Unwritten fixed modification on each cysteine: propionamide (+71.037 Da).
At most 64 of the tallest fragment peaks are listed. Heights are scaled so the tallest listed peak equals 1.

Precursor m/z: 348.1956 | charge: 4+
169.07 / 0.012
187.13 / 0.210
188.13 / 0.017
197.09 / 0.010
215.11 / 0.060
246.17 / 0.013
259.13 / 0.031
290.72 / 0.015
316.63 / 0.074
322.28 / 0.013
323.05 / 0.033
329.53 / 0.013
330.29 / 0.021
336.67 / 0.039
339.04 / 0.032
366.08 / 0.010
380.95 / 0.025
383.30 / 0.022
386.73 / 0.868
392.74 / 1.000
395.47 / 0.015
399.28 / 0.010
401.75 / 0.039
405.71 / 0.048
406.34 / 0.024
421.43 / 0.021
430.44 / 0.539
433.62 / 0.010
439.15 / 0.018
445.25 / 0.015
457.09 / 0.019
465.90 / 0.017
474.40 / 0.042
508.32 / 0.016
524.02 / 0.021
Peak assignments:
- y3 +HAR, 383.30
- y7++, 405.71
- y8++ +H, 474.40
- y9++ +V, 524.02
- y10+++ +E, 392.74
- y11+++ +I, 430.44
- b2 +TI, 215.11
- a2, 187.13
Likeliest peptide: TIEVHLSNIHAR
Reliability: almost certain, 99%
Modifications: none; Formula: C60H100N20O18; Calculated monoisotopic mass: 1388.7524 Da; Precursor mass error: +0.6 ppm; Matched intensity: 58%; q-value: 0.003; Precursor neutral mass: 1388.753 Da; Order not fixed by the main ion series: L6-I9, H10-R12

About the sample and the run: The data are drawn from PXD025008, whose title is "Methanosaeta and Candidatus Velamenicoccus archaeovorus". The sample: run type: fraction series; organism: Methanosaeta and Candidatus Velamenicoccus archaeovorus (enrichment culture); material: cells; medium: methanogenic medium with limonene as carbon source; fraction: gel slice 10. For digestion, trypsin was used. Setup: LTQ Orbitrap Velos, CID. Low-resolution MS/MS; allow 0.5 m/z on fragment masses.